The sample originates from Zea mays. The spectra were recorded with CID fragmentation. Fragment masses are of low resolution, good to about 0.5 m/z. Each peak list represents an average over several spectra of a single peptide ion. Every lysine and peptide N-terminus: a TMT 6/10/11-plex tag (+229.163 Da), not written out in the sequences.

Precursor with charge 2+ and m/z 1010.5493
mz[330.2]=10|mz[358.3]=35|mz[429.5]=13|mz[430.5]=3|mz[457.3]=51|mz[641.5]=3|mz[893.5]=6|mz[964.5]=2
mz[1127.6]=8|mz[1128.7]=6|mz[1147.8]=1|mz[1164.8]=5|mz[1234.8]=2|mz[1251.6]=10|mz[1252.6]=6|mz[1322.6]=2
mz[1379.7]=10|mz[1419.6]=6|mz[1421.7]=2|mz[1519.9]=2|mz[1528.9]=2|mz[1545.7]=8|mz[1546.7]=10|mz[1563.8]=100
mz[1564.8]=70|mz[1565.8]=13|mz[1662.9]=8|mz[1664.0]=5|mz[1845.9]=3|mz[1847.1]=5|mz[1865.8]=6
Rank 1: GAVPSGASTGIYEALELR [0.99]
Mods: only the fixed ones; Elemental formula: C86[13C]4H147N22[15N]O29; Calculated mass: 2019.0840 Da; Explained intensity: 91%; Backbone bonds with an ion: 9 of 17; From protein: Enolase 1 (ENO1, P26301); Location: 36-53; Protein's organism: Zea mays
Peak identities: 330.2 is a2, 358.3 is b2, 429.5 is a3, 457.3 is b3, 641.5 is b5, 893.5 is y7, 1127.6 is b11, 1128.7 is b11 iso1, 1164.8 is y10, 1251.6 is y11, 1252.6 is y11 iso1, 1322.6 is y12, 1379.7 is y13, 1419.6 is b13, 1545.7 is y15-H2O, 1546.7 is y15-NH3, 1563.8 is y15, 1564.8 is y15 iso1, 1662.9 is y16, 1664.0 is y16 iso1, 1845.9 is b17